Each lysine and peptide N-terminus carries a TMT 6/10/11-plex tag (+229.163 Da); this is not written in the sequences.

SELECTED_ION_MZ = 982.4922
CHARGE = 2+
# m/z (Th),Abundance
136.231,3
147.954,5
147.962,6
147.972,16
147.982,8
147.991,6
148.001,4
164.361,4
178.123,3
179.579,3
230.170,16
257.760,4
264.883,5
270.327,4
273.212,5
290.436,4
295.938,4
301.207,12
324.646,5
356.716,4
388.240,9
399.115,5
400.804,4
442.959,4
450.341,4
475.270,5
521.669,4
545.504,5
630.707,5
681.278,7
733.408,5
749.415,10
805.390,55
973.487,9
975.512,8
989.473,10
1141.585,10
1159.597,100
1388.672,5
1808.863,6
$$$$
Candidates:
1. ASSTNDPSPESSILSSR (prob. 90%)
Backbone bonds with an ion: 7 of 16 | Source protein: Calmin (CLMN, A0A8I3MP64) | Residues: 411-427 | Precursor neutral mass: 1962.970 Da | Order not fixed by the main ion series: N5-D6, P7-S8, P9-E10, S11-R17
Annotation: 1159.597 is y11 | 805.390 is b6 | 230.170 is whole tag | 301.207 is b1 | 749.415 is y7 | 1141.585 is y11-H2O | 989.473 is b8 | 388.240 is b2 | 973.487 is precursor-H2O(2+) | 975.512 is y9 | 1388.672 is y13 | 273.212 is a1 | 475.270 is b3

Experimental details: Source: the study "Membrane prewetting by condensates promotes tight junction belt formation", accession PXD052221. The sample under study is from Canis lupus familiaris. Time-resolved APEX2 proximity proteomics of ZO-1 in MDCK-II cells after a calcium switch, to follow how tight junction composition changes during belt assembly. Samples are compared with the calcium-depleted state (time zero) using TMT10plex labelling. Sample details: strain: MDCK-II. Protein cleavage by trypsin. Instrument used: Orbitrap Fusion Lumos.